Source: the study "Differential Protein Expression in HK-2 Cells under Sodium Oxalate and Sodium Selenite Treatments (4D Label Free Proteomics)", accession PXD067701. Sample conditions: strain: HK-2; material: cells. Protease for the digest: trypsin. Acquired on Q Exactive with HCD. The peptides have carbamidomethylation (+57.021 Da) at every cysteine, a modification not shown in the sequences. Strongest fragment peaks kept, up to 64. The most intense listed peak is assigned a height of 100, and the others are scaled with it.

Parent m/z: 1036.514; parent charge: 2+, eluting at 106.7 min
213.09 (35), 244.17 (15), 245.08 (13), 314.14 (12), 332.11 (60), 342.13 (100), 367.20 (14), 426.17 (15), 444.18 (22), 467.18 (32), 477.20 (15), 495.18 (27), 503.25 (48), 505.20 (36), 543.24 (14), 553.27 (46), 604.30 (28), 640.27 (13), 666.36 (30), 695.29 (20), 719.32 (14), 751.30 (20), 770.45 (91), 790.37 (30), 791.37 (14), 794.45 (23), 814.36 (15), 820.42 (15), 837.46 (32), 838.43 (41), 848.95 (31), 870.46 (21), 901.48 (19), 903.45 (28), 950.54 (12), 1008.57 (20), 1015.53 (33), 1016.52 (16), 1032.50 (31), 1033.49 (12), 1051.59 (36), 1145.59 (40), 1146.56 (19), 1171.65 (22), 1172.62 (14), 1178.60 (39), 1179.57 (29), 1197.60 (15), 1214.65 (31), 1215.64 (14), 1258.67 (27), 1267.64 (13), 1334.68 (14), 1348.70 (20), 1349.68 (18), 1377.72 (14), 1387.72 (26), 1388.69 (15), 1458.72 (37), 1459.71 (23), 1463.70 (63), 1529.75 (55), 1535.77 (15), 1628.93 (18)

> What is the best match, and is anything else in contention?
EDAQVAAEILEIADTPSGDK
Estimated confidence: fairly high

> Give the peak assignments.
b2 245.08 | internal DTP 314.14 | b4-H2O 426.17 | b4 444.18 | y5 503.25 | b5 543.24 | y6 604.30 | y7 719.32 | y8 790.37 | b8 814.36 | y9 903.45 | y10 1032.50 | y11 1145.59 | y12 1258.67 | y13 1387.72 | y14 1458.72 | y15 1529.75

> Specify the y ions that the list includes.
y5, y6, y7, y8, y9, y10, y11, y12, y13, y14 and y15.

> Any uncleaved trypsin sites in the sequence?
It has none.

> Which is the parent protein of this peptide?
Annexin A6 (ANXA6, P08133), residues 521 to 540.

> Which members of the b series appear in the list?
b2, b4, b5 and b8.